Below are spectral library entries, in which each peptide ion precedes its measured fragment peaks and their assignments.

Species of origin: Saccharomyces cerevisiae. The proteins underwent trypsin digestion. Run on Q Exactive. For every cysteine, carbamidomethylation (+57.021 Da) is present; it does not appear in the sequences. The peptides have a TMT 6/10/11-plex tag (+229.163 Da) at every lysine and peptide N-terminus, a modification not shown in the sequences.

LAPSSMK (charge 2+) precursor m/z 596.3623
(110.072;2)
(136.076;2)
(141.103;2)
(157.098;2) (internal PS-CO)
(173.150;7)
(175.119;3)
(175.157;2)
(176.160;7)
(185.092;2) (internal PS)
(186.154;4)
(188.160;6)
(228.514;2)
(229.167;2)
(229.187;2)
(230.171;100) (whole tag)
(254.114;2) (internal PSS-H2O)
(272.125;1) (internal PSS)
(315.260;29) (a1)
(317.203;2)
(331.218;3)
(342.271;4)
(343.255;46) (b1)
(359.213;3)
(365.209;2)
(376.277;24) (y1)
(386.297;11) (a2)
(414.292;34) (b2)
(421.177;1)
(456.339;1)
(473.329;5)
(489.362;2)
(507.317;10) (y2)
(549.272;2)
(564.331;3)
(564.833;3)
(570.382;2) (a4)
(584.352;3)
(588.327;2)
(594.350;11) (y3)
(598.377;3) (b4)
(602.331;1)
(620.307;4)
(623.318;3)
(657.414;2) (a5)
(681.382;10) (y4)
(685.409;5) (b5)
(692.344;1)
(702.351;2)
(703.351;2)
(717.372;2)
(719.357;4)
(760.425;3) (y5-H2O)
(778.435;54) (y5)
(788.458;2) (a6)
(816.450;4) (b6)
(831.463;2) (y6-H2O)
(834.461;4)
(849.471;27) (y6)
(962.556;8)
(1016.577;3)
(1018.588;1)
(1033.593;19)
(1034.592;21)
(1036.601;20)
Probability: 99%

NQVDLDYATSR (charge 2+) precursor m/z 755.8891
(112.087;7) (immonium R-NH3)
(136.076;41) (immonium Y)
(158.093;16) (y1-NH3)
(170.082;8)
(173.150;6)
(175.119;34) (y1)
(176.160;8)
(186.154;6)
(188.160;9)
(198.077;43)
(228.507;7)
(228.517;5)
(230.171;82) (whole tag)
(245.125;17) (y2-NH3)
(262.152;5) (y2)
(273.214;5)
(311.161;13)
(316.220;8) (a1)
(343.255;6)
(344.147;8) (internal DLD)
(344.214;30) (b1)
(346.174;8) (y3-NH3)
(361.241;9)
(363.200;5) (y3)
(376.277;19)
(394.199;7)
(417.211;5) (y4-NH3)
(434.237;7) (y4)
(444.278;12) (a2)
(472.273;32) (b2)
(473.330;32)
(477.237;5)
(489.362;5)
(530.279;10)
(543.347;7) (a3)
(544.367;10)
(553.275;6)
(571.340;17) (b3)
(579.290;6) (y5-H2O)
(597.301;100) (y5)
(652.425;5)
(669.345;7) (b4-NH3)
(686.369;53) (b4)
(712.329;6) (y6)
(746.887;6) (precursor-H2O(2+))
(747.382;7) (precursor-NH3(2+))
(788.364;6)
(799.455;9) (b5)
(825.412;42) (y7)
(859.402;10)
(897.454;7) (b6-NH3)
(914.480;74) (b6)
(940.441;15) (y8)
(1022.466;10)
(1039.507;10) (y9)
(1077.543;8) (b7)
(1148.585;6) (b8)
(1167.565;7) (y10)
(1264.589;5)
(1281.608;10)
(1335.629;12)
(1352.649;29)
(1353.643;34)
(1355.672;10)
Probability: 99%

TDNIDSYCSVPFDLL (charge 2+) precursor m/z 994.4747
(120.081;11) (immonium F)
(136.076;32) (immonium Y)
(157.126;8)
(201.124;16)
(217.134;34)
(227.094;11)
(227.103;12)
(228.507;18)
(228.517;17)
(230.171;35) (whole tag)
(245.129;13)
(255.090;14)
(261.126;11)
(269.469;9)
(351.244;10)
(360.157;100) (internal PFD)
(416.693;9)
(445.244;10)
(446.247;14) (b2)
(473.241;15) (internal PFDL)
(491.716;8)
(560.289;14) (b3)
(645.379;12) (a4)
(673.374;11) (b4)
(731.381;11)
(752.412;10)
(788.398;41) (b5)
(857.423;18) (b6-H2O)
(870.444;10)
(875.433;37) (b6)
(906.177;10)
(1020.484;11) (b7-H2O)
(1038.496;16) (b7)
(1176.537;11)
(1198.524;15) (b8)
(1267.563;16)
(1285.558;13) (b9)
(1366.617;13) (b10-H2O)
(1824.516;10)
Probability: 99%

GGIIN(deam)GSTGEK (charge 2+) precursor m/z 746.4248
(110.072;4)
(136.076;7)
(173.150;5)
(175.119;9)
(176.160;7)
(188.160;7)
(228.505;3)
(228.516;5)
(230.171;100) (whole tag)
(248.182;4)
(259.198;4) (a1)
(287.193;20) (b1)
(301.208;5)
(315.260;6)
(331.219;4)
(343.255;12)
(344.214;13) (b2)
(359.215;7)
(372.281;12)
(376.277;29) (y1)
(400.276;20)
(429.303;21) (a3)
(456.338;7)
(457.299;27) (b3)
(459.314;7)
(469.298;3)
(487.273;8)
(487.309;28) (y2-H2O)
(501.325;4)
(515.304;3)
(516.307;5)
(530.351;15)
(540.336;5)
(542.389;5) (a4)
(546.282;4)
(556.295;7)
(558.346;47)
(562.341;5) (y3)
(570.383;15) (b4)
(588.394;5)
(619.308;21)
(629.419;10)
(645.364;5)
(646.318;3)
(646.456;3)
(647.303;28)
(657.414;26) (a5)
(663.389;6) (y4)
(675.425;8)
(685.410;41) (b5)
(718.374;14)
(718.426;3)
(728.451;6)
(737.420;3) (precursor-H2O(2+))
(742.434;3) (b6)
(750.421;3) (y5)
(807.443;31) (y6)
(922.469;21) (y7)
(1035.557;5) (y8)
(1116.578;4) (b10)
(1316.701;5)
(1333.718;10)
(1334.716;15)
(1336.714;4)
Probability: 99%

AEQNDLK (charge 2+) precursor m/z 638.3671
(136.076;2)
(173.150;7)
(175.157;3)
(176.160;9)
(186.153;5)
(188.160;9)
(230.171;100) (whole tag)
(247.197;2)
(248.181;2)
(273.213;15) (a1)
(291.134;6)
(301.208;18) (b1)
(319.129;2)
(330.234;9)
(344.214;2)
(358.229;27)
(376.276;30) (y1)
(401.764;5)
(402.255;9) (a2)
(415.761;11)
(429.303;4)
(430.251;22) (b2)
(447.278;2)
(457.298;10)
(472.303;3)
(475.308;4)
(489.361;43) (y2)
(522.827;3)
(530.314;6) (a3)
(536.825;5)
(558.310;11) (b3)
(574.341;2)
(575.335;2)
(593.846;3)
(594.338;10)
(602.852;4)
(604.388;9) (y3)
(621.344;3)
(629.364;4) (precursor-H2O(2+))
(629.856;10) (precursor-NH3(2+))
(644.357;3) (a4)
(672.351;8) (b4)
(672.391;3)
(701.403;2) (y4-NH3)
(715.394;5)
(718.431;11) (y4)
(770.353;4) (b5-NH3)
(787.379;61) (b5)
(828.480;2) (y5-H2O)
(829.463;5) (y5-NH3)
(846.489;9) (y5)
(872.467;3) (a6)
(900.463;12) (b6)
(918.473;8)
(957.521;3) (y6-H2O)
(975.532;11) (y6)
(1029.543;4)
(1046.568;14)
(1099.592;2)
(1100.584;9)
(1103.592;10)
(1117.606;28)
(1118.606;42)
(1120.617;30)
Probability: 99%